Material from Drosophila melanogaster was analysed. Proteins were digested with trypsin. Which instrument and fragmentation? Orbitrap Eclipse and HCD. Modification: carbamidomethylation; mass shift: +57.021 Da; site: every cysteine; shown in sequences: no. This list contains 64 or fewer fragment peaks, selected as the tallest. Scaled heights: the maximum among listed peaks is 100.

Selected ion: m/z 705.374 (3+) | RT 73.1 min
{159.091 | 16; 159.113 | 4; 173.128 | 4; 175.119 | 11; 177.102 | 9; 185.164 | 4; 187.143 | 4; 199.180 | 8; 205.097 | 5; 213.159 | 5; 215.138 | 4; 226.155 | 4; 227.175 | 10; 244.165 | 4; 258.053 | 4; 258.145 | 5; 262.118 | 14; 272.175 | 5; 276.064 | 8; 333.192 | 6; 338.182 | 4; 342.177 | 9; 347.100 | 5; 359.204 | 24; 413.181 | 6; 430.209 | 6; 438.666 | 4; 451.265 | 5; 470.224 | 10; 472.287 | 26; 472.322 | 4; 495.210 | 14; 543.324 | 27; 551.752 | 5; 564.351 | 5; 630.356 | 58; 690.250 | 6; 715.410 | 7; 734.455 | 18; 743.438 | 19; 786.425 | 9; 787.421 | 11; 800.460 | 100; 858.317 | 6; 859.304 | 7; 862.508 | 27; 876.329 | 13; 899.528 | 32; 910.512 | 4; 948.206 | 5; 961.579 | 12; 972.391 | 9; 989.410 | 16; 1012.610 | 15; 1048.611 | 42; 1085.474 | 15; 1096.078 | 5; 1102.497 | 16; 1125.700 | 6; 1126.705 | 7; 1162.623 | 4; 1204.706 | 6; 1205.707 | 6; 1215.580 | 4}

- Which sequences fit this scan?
  CN(deam)ASQQWLLLVGISALPSR
Match confidence: almost certain

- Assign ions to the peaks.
  imm(W) = 159.091, y1 = 175.119, internal-LV-CO = 185.164, internal-LL-CO = 199.180, internal-LV = 213.159, internal-LL = 227.175, b2-H2O = 258.053, internal-GIS = 258.145, b2 = 276.064, y3-NH3 = 342.177, b3 = 347.100, y3 = 359.204, y4 = 472.287, y5 = 543.324, y6 = 630.356, b6 = 690.250, y7 = 743.438, y8 = 800.460, b7-H2O = 858.317, b7-NH3 = 859.304, b7 = 876.329, y9 = 899.528, b8-NH3 = 972.391, b8 = 989.410, y10 = 1012.610, b9-NH3 = 1085.474, b9 = 1102.497, y11 = 1125.700, y11 isotope = 1126.705, b10 = 1215.580